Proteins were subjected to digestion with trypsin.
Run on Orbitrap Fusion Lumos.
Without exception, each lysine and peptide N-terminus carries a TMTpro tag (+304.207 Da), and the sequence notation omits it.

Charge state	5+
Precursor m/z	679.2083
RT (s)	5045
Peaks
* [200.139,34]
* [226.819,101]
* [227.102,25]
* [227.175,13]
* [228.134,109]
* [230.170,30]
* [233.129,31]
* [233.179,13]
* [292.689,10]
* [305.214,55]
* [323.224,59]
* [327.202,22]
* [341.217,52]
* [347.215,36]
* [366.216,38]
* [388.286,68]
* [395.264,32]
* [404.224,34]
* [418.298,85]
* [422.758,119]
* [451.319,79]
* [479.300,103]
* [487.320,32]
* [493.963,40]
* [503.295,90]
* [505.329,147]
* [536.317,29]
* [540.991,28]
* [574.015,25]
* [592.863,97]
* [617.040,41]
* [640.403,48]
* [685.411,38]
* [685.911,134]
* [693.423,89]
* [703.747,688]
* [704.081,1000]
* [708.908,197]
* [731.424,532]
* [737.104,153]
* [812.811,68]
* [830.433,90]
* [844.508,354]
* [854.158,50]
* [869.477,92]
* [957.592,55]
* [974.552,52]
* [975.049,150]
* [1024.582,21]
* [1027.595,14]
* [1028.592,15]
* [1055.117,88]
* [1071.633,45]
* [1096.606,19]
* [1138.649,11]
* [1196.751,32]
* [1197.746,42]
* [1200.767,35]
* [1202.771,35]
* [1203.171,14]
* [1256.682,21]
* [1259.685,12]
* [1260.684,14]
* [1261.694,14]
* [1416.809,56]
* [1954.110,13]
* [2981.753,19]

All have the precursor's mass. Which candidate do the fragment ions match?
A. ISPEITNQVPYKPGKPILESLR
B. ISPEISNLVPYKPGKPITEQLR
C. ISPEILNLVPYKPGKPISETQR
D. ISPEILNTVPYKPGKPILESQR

Choice C (ISPEILNLVPYKPGKPISETQR). The number of matched b and y ions is 4 for A, 4 for B, 13 for C and 6 for D.

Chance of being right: 99%
Marked peaks: 200.14 int(LN-CO) | 227.10 int(PE) | 227.18 int(IL) | 228.13 int(LN) | 305.21 cleaved tag | 327.20 int(NLV) | 341.22 int(ILN) | 404.22 y3 | 418.30 b1 | 487.32 b2-H2O | 505.33 b2 | 617.04 y11+++ | 693.42 int(PYK) | 703.75 y13+++ | 704.08 y13+++ isotope | 708.91 y10++ | 731.42 b4 | 830.43 y7 | 844.51 b5 | 957.59 b6 | 1055.12 y13++ | 1071.63 b7 | 1416.81 y10